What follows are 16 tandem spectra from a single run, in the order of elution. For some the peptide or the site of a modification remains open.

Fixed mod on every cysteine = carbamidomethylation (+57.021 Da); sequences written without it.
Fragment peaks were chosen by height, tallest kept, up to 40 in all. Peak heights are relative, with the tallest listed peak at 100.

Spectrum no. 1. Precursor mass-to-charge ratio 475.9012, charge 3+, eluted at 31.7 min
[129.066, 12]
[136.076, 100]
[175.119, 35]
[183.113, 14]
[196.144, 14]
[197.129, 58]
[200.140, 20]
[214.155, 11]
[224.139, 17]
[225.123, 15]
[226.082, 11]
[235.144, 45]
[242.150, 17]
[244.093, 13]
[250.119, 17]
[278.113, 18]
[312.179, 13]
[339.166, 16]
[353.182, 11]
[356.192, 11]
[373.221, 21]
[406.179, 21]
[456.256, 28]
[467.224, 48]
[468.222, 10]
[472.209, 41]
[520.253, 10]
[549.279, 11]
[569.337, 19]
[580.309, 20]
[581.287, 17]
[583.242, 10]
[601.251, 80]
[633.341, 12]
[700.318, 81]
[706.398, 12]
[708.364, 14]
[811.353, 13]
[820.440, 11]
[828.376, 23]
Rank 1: QLENLQVECHR [0.99]
Assigned peaks: y1 (175.12); a2 (214.16); b2-H2O (224.14); b2-NH3 (225.12); int EN-H2O (226.08); b2 (242.15); int EN (244.09); y2 (312.18); b3-H2O (353.18); int NLQ (356.19); y6-NH3++ (406.18); b4-H2O (467.22); y3 (472.21); b5-H2O (580.31); b5-NH3 (581.29); y4-H2O (583.24); y4 (601.25); y5 (700.32); b6-H2O (708.36); y6-NH3 (811.35); y6 (828.38)

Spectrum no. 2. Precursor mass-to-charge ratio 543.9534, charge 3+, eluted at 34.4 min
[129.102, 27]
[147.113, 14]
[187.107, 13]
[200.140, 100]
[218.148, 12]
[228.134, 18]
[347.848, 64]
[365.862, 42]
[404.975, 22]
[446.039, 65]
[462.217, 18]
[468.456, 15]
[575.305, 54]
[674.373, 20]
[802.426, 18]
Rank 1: KVFPPDEIEQVSNK [0.60]
Assigned peaks: y1-H2O (129.10); y1 (147.11); b4-NH3++ (228.13); y5 (575.31)

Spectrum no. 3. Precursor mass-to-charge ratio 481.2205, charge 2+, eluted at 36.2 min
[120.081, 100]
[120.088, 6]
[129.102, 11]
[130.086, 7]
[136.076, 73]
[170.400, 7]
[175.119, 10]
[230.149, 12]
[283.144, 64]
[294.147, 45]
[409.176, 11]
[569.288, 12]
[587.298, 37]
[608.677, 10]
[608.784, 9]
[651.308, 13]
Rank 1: FYEIDM[+15.9949]K [0.98]
Assigned peaks: F immonium (120.08); y1-H2O (129.10); y1-NH3 (130.09); Y immonium (136.08); y2-CH4SO (230.15); a2 (283.14); y2 (294.15); y3 (409.18); y5 (651.31)

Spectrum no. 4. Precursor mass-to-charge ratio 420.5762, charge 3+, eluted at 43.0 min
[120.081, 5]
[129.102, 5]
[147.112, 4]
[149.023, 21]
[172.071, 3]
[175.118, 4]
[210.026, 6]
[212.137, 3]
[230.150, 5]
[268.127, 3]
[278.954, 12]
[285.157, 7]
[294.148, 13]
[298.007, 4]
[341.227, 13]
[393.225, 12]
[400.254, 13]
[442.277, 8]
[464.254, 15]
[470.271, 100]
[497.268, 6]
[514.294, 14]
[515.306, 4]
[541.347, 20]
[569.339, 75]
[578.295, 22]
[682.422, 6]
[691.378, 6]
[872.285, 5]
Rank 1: RIAEVLNGLM[+15.9949]K [0.99]
Assigned peaks: y1-H2O (129.10); y1 (147.11); int NG (172.07); y2-CH4SO (230.15); int LNG (285.16); y2 (294.15); b3 (341.23); y4-CH4SO (400.25); a4 (442.28); y4 (464.25); b4 (470.27); y5-CH4SO (514.29); a5 (541.35); b5 (569.34); y5 (578.30); b6 (682.42); y6 (691.38)

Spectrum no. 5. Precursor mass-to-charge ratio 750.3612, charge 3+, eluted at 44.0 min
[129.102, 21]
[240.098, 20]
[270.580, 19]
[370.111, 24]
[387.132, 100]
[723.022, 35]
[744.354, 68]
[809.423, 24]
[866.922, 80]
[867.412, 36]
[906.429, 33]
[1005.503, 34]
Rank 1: QQM[+15.9949]LDQEELLVSTRGDNEK [0.60]
Assigned peaks: y1-H2O (129.10); b2-NH3 (240.10); b3-NH3 (387.13); parent-H2O+++ (744.35); y14++ (809.42); y15++ (866.92); y8 (906.43); y9 (1005.50)

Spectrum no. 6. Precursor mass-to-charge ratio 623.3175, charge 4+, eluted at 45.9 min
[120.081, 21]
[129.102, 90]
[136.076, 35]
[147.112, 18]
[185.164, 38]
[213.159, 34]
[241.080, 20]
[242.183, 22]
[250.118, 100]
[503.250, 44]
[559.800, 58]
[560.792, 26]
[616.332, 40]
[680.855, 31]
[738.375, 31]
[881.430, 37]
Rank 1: LKQQM[+15.9949]LDQEELLVSTRGDNEK [0.90]
Assigned peaks: y1-H2O (129.10); y1 (147.11); b2 (242.18); y9++ (503.25); y11++ (616.33); y12++ (680.86)

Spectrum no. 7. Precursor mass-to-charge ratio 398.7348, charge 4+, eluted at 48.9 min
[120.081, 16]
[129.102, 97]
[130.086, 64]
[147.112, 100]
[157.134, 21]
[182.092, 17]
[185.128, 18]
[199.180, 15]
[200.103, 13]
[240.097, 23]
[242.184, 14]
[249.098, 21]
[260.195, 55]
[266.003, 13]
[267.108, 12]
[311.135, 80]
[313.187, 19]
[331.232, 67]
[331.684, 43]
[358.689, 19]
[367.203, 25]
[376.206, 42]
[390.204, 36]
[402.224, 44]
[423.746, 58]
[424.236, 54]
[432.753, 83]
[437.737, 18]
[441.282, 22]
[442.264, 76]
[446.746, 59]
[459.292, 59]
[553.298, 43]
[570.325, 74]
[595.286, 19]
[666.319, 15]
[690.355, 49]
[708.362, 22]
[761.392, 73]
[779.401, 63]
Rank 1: EHKAEILALQQALK [0.90] or EHKAEIALLQQALK [0.05]
Assigned peaks (top candidate): y1-H2O (129.10); y1-NH3 (130.09); y1 (147.11); int LA-CO (157.13); int LA (185.13); int QA (200.10); y2-H2O (242.18); b2-H2O (249.10); y2 (260.20); b2 (267.11); int ALQ (313.19); y3 (331.23); a3 (367.20); b7-H2O++ (402.22); b8-H2O++ (437.74); y4-H2O (441.28); y4-NH3 (442.26); b8++ (446.75); y4 (459.29); y5-NH3 (570.33); b5 (595.29); b6-H2O (690.36); b6 (708.36)

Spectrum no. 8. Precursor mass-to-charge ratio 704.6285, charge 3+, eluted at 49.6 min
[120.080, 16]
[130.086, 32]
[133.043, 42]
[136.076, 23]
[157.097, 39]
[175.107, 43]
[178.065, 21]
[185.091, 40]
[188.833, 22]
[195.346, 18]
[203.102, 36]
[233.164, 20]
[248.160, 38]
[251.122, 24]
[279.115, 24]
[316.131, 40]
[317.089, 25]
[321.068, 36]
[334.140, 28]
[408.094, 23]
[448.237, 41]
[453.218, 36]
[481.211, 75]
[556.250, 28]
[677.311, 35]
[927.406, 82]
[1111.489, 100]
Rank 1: TTMFICCSPSSYNDAETK [0.90]
Assigned peaks: F immonium (120.08); y1-NH3 (130.09); C(cam) immonium (133.04); Y immonium (136.08); a2 (175.11); b2-H2O (185.09); b2 (203.10); y2 (248.16); int MF-CO (251.12); int MF (279.12); b3-H2O (316.13); int CC (321.07); b3 (334.14); y4 (448.24); a4 (453.22); b4 (481.21); y10++ (556.25); y6 (677.31); y8 (927.41); y10 (1111.49)

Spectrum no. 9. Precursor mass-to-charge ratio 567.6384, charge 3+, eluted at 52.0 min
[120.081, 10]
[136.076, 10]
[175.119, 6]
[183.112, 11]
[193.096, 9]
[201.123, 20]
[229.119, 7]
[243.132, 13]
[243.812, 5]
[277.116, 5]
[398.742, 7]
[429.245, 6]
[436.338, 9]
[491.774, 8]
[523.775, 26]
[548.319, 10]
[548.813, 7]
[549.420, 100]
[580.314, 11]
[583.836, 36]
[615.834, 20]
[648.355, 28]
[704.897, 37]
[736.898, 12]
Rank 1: EVLEALGEVM[+15.9949]VSRPR [0.90]
Assigned peaks: y1 (175.12); a2 (201.12); b2 (229.12); y9-CH4SO++ (491.77); y9++ (523.78); y10-CH4SO++ (548.32); y10++ (580.31); y11-CH4SO++ (583.84); y11++ (615.83); y13-CH4SO++ (704.90); y13++ (736.90)

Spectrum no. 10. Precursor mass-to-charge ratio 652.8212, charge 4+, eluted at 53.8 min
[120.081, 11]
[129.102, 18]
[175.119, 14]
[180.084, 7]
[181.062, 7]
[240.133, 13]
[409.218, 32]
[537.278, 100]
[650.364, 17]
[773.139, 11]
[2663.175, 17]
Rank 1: EKLQEEMLQREEAENTLQSFR [0.60]
Assigned peaks: F immonium (120.08); y1 (175.12); b2-H2O (240.13); y3 (409.22); y4 (537.28); y5 (650.36)

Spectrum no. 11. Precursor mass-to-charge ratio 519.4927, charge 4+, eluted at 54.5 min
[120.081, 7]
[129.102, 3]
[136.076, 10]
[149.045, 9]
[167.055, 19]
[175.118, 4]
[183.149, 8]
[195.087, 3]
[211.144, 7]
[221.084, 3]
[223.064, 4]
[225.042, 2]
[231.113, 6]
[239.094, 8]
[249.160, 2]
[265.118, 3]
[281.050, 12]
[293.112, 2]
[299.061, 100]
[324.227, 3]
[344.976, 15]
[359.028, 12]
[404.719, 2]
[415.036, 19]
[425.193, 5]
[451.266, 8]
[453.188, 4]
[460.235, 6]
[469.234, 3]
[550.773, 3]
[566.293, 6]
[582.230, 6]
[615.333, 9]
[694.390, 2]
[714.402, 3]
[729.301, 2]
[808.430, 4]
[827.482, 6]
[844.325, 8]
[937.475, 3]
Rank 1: EFGHEFDLYENKDYIR [0.90]
Assigned peaks: F immonium (120.08); Y immonium (136.08); y1 (175.12); y6++ (404.72); y3 (451.27); b4-H2O (453.19); y7-H2O++ (460.24); y8++ (550.77); y4 (566.29); b5-H2O (582.23); y5 (694.39); b6-H2O (729.30); y6 (808.43); b7-H2O (844.33); y7 (937.48)

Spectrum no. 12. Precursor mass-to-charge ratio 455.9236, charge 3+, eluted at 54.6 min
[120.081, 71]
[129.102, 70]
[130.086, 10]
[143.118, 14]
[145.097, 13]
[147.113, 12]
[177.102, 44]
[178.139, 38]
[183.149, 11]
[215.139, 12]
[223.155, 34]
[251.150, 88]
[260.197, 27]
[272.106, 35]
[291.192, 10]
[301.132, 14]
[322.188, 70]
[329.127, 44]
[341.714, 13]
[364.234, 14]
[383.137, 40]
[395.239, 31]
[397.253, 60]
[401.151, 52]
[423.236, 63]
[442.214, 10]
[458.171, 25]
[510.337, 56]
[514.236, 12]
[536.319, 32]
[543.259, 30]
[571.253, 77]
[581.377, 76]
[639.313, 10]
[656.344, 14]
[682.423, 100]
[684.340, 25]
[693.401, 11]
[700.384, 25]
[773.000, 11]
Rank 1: [+42.0106]-VRSGKNGDLHLK [0.80] or VRSGK[+42.0106]NGDLHLK [0.10]
Assigned peaks (top candidate): y1-H2O (129.10); y1-NH3 (130.09); y1 (147.11); y2 (260.20); y3 (397.25); y4 (510.34)

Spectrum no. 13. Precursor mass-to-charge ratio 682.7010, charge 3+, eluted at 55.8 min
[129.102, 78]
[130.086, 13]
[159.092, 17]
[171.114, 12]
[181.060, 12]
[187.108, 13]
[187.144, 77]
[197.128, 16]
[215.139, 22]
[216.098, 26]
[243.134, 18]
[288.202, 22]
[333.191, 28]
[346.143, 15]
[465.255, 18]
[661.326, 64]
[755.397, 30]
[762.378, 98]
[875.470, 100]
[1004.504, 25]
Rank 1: TIKNTASVNLELTAEQWK [0.90]
Assigned peaks: y1-H2O (129.10); y1-NH3 (130.09); W immonium (159.09); int SV (187.11); a2 (187.14); b2-H2O (197.13); b2 (215.14); int NT (216.10); int LE (243.13); y2 (333.19); b9++ (465.26); y5 (661.33); y6 (762.38); y7 (875.47); y8 (1004.50)

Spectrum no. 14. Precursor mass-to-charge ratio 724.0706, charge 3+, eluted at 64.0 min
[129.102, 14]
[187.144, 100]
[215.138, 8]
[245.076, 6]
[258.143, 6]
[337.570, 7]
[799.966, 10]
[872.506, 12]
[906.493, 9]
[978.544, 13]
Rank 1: TIDELKDLNQKLQLELEK [0.60]
Assigned peaks: y1-H2O (129.10); a2 (187.14); b2 (215.14); int DE (245.08); y2-H2O (258.14); y13++ (799.97); y7 (872.51); y16++ (978.54)

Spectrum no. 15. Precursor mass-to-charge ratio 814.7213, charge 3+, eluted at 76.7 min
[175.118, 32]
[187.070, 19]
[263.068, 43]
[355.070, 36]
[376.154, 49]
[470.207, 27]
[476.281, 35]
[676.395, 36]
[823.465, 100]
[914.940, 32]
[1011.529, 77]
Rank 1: M[+15.9949]DLPGVSIADEGETGMFSLSTIR [0.90]
Assigned peaks: y1 (175.12); int AD (187.07); b2 (263.07); b3 (376.15); y4 (476.28); y6 (676.40); y7 (823.47); y9 (1011.53)

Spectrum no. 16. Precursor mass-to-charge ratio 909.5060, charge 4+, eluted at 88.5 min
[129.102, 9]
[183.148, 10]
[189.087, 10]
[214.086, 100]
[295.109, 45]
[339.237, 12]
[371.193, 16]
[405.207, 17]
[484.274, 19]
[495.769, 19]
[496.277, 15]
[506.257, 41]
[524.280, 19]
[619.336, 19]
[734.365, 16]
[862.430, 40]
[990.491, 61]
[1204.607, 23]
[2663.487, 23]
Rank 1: FM[+15.9949]PVSSLIVGVDLVPIKPLPNVVTLQQDITTER [0.90]
Assigned peaks: b2 (295.11); int PIK (339.24); int PVSS (371.19); y3 (405.21); int PVSSL (484.27); y4 (506.26); y5 (619.34); y6 (734.37); y7 (862.43); y8 (990.49); y10 (1204.61)

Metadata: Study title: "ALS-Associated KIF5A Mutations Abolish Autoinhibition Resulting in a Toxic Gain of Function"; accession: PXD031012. organism=Homo sapiens. The study asks how ALS-linked KIF5A mutations causing exon 27 skipping alter the motor protein's function and interactions. V5-tagged wild-type KIF5A or the ALS mutant lacking exon 27 was expressed in a neuroblastoma cell line, immunoprecipitated, and its interacting proteins were identified by LC-MS/MS. Conditions of this sample: strain: SK-N-AS; material: cell lysate; treatment: anti-V5 immunoprecipitation; time: 24 h after transfection; extract: V5 immunoprecipitate eluate; method: nanoLC C18, positive mode, DDA, Q Exactive. The sample was digested using trypsin.